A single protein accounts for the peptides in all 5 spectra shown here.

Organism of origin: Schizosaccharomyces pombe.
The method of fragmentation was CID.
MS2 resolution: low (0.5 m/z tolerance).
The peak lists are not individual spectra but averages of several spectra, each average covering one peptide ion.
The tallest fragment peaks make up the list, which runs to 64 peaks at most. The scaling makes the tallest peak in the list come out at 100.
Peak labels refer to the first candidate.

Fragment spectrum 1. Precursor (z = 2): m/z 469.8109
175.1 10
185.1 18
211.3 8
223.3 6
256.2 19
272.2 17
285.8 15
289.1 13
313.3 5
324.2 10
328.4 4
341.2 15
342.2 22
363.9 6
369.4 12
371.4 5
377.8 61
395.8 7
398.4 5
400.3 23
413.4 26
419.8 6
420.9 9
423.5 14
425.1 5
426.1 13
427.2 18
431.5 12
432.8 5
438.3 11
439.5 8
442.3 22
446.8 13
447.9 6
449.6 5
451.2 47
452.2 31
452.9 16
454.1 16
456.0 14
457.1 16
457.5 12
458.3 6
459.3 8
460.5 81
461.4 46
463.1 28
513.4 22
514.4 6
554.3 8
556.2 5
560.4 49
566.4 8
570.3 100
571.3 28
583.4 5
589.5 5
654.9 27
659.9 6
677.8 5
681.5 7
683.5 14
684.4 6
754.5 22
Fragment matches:
175.1 y1+
185.1 b2+
256.2 b3+
272.2 y2+
285.8 y5++
377.8 y7++
398.4 a5+
400.3 y3+
413.4 y8++
460.5 precursor-H2O++
513.4 y4+
514.4 y4+ 13C
570.3 y5+
571.3 y5+ 13C
683.5 y6+
684.4 y6+ 13C
754.5 y7+
Best candidate: LAALGIKPR
Estimated confidence: near certain
Also possible: nothing close

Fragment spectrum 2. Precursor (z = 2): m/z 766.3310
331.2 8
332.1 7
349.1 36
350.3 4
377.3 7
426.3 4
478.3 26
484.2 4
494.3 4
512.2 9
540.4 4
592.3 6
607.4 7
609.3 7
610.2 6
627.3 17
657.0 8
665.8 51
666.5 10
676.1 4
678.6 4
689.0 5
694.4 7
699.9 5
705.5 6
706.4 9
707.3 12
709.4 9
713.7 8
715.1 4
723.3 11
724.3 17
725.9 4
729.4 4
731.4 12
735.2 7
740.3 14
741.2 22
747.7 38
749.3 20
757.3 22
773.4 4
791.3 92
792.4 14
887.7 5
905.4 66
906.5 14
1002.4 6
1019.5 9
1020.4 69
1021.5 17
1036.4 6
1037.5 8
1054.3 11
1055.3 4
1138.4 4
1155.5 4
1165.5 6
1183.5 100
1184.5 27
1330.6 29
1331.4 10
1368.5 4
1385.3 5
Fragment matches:
331.2 b3-H2O+
349.1 b3+
350.3 b3+ 13C
377.3 y3+
478.3 y4+
484.2 a4+
494.3 b4-H2O+
512.2 b4+
592.3 y10++
607.4 y5+
609.3 b5-H2O+
627.3 b5+
665.8 y11++
694.4 y6+
709.4 y12++
723.3 b6-H2O+
724.3 b6-NH3+
741.2 b6+
757.3 precursor-H2O++
773.4 y7-H2O+
791.3 y7+
792.4 y7+ 13C
905.4 y8+
906.5 y8+ 13C
1002.4 y9-H2O+
1020.4 y9+
1021.5 y9+ 13C
1036.4 b9-H2O+
1054.3 b9+
1055.3 b9+ 13C
1138.4 b10-NH3+
1155.5 b10+
1165.5 y10-H2O+
1183.5 y10+
1184.5 y10+ 13C
1330.6 y11+
1331.4 y11+ 13C
1368.5 b12-NH3+
Best candidate: NSFYDNPSETTEK
Estimated confidence: near certain
Also possible: nothing close

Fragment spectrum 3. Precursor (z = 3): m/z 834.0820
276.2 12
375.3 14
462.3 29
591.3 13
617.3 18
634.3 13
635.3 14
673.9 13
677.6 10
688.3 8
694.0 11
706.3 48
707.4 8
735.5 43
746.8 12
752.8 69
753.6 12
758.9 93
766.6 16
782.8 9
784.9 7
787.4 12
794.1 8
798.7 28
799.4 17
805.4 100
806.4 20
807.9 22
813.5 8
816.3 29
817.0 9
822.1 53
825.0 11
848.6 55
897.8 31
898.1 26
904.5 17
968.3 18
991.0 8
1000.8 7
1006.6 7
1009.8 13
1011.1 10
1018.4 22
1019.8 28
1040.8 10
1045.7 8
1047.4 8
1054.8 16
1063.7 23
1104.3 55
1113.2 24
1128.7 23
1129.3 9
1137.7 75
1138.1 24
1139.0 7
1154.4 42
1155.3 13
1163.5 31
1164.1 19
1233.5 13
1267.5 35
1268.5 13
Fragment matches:
276.2 y2+
375.3 y3+
462.3 y4+
591.3 y5+
617.3 y11++
634.3 b12++
673.9 y12++
688.3 y6-H2O+
706.3 y6+
707.4 y6+ 13C
787.4 y7-H2O+
805.4 y7+
806.4 y7+ 13C
848.6 b16++
897.8 b17++
904.5 y8+
968.3 b10+
1000.8 y18-H2O++
1009.8 y18++
1011.1 b19-H2O++
1018.4 y9+
1045.7 y19++
1063.7 b20++
1104.3 b21-H2O++
1113.2 b21++
1137.7 y21++
1154.4 b11+
1155.3 b11+ 13C
1163.5 b22++
1233.5 y11+
1267.5 b12+
1268.5 b12+ 13C
Best candidate: LLPSAANDDAWLSQNVVDESVTR
Estimated confidence: near certain
Also possible: nothing close

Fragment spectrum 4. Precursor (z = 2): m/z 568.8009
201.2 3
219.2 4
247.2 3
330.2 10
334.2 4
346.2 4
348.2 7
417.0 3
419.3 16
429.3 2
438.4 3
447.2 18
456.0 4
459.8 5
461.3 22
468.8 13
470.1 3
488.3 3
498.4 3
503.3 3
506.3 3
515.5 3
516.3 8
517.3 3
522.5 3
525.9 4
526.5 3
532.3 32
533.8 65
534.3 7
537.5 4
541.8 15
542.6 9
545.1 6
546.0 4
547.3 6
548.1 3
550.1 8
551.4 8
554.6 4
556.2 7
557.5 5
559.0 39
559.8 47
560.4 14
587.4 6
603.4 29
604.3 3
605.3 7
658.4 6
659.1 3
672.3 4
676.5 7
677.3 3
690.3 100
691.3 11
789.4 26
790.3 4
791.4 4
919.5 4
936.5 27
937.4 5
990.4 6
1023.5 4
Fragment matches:
330.2 b3-H2O+
346.2 y3+
348.2 b3+
419.3 a4+
429.3 b4-H2O+
447.2 b4+
461.3 y4+
468.8 y9++
506.3 a5+
516.3 b5-H2O+
517.3 b5-H2O+ 13C
532.3 y5+
534.3 b5+
559.8 precursor-H2O++
587.4 b6-H2O+
603.4 y6+
604.3 y6+ 13C
605.3 b6+
658.4 b7-H2O+
672.3 y7-H2O+
676.5 b7+
690.3 y7+
691.3 y7+ 13C
789.4 y8+
790.3 y8+ 13C
791.4 b8+
936.5 y9+
937.4 y9+ 13C
990.4 b10+
1023.5 y10+
Best candidate: LSFVSAADQAK
Estimated confidence: near certain
Also possible: nothing close

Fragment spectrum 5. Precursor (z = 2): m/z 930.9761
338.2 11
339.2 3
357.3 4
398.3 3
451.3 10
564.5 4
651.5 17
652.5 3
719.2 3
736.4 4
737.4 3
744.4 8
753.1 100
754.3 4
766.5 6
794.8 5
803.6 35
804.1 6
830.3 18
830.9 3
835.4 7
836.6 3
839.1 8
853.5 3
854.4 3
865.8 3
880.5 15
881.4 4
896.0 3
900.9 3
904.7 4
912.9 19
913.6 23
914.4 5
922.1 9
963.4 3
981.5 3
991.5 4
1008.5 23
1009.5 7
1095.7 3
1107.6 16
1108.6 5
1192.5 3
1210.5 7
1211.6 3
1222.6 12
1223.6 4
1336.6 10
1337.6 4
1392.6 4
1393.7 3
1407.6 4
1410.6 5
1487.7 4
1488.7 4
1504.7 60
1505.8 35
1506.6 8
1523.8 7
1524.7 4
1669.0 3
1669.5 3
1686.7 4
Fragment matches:
338.2 y2+
357.3 b4+
451.3 y3+
564.5 y4+
651.5 y5+
652.5 y5+ 13C
736.4 b8-H2O+
753.1 y13++
766.5 y6+
803.6 y14++
835.4 b9-H2O+
836.6 b9-H2O+ 13C
839.1 y15++
853.5 b9+
880.5 y7+
881.4 y7+ 13C
922.1 precursor-H2O++
981.5 b10+
991.5 y8-NH3+
1008.5 y8+
1009.5 y8+ 13C
1095.7 b11+
1107.6 y9+
1108.6 y9+ 13C
1192.5 b12-H2O+
1210.5 b12+
1211.6 b12+ 13C
1222.6 y10+
1223.6 y10+ 13C
1336.6 y11+
1337.6 y11+ 13C
1392.6 b14-H2O+
1410.6 b14+
1487.7 y13-NH3+
1488.7 y13-NH3+ 13C
1504.7 y13+
1505.8 y13+ 13C
1523.8 b15+
1524.7 b15+ 13C
Best candidate: LAATPANDVQNDSLIYR
Estimated confidence: near certain
Also possible: nothing close

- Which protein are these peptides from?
  Actin cytoskeleton-regulatory complex protein pan1 (pan1, Q10172).